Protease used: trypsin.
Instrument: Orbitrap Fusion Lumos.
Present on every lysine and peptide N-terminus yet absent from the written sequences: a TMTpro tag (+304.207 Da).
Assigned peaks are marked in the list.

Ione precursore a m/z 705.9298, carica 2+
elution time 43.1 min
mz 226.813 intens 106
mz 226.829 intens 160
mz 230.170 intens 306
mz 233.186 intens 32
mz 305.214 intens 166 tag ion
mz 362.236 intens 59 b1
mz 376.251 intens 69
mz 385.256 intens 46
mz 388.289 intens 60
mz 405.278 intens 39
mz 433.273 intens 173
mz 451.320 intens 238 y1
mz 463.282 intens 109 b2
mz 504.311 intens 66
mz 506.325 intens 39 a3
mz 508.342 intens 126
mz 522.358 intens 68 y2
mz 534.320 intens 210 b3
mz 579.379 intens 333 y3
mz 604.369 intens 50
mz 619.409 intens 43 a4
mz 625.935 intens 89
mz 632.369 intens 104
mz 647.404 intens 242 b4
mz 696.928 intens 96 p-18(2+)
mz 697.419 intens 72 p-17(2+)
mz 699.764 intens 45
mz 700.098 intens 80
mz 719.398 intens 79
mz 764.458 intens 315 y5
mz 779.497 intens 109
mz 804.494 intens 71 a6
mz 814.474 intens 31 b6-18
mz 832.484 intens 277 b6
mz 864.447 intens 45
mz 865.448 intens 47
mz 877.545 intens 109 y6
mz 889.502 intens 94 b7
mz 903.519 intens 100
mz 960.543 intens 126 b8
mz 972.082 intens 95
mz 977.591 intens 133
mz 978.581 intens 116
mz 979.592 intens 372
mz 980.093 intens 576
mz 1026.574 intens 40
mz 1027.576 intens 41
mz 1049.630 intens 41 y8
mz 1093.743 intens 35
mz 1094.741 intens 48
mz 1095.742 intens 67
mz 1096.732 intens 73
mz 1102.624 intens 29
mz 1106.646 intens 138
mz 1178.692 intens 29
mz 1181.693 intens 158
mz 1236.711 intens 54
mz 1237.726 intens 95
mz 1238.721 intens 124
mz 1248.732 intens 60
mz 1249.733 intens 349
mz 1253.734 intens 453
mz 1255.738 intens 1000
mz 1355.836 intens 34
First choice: GTALGQGAK
ID confidence: confident
Alternatives: none close
Calculated mass: 1409.8488 Da
Explained intensity: 31%
Bond coverage: 7 of 8
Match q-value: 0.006
Observed mass: 1409.845 Da